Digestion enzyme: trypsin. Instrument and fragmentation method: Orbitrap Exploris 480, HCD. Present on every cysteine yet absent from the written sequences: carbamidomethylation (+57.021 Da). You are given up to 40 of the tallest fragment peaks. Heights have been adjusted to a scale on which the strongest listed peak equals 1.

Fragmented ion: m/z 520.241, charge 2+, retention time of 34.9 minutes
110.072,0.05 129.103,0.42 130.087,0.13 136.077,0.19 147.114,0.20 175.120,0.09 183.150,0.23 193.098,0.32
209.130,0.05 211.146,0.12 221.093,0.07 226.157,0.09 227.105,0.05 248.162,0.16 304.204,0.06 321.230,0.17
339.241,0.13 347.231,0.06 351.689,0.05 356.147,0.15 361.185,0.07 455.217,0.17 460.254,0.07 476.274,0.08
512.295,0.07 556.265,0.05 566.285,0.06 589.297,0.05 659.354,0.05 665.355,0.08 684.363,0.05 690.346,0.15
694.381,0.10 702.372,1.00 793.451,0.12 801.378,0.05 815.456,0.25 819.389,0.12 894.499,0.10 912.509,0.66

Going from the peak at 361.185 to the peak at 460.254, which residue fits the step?
Gap: 99.069 | Match: valine (V) | Residue mass: 99.068

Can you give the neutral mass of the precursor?
It is 1038.467 Da, since (m/z − 1.00728) × 2 gives that value.

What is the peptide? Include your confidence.
  GYETEVGER (0.99)

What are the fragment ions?
y1	175.120
y3	361.185
y4	460.254
y5	589.297
y6	690.346
y7	819.389
b2	221.093
y7-H2O	801.378
a2	193.098
imm Y	136.077
Another precursor seems to contribute: KPLPEEVTK/2 at m/z 520.81, with y1 147.114, b2 226.157, y2 248.162, b3 339.241, y3 347.231, y4 476.274, b6 694.381, y6 702.372, b7 793.451, y7 815.456, b8 894.499, y8 912.509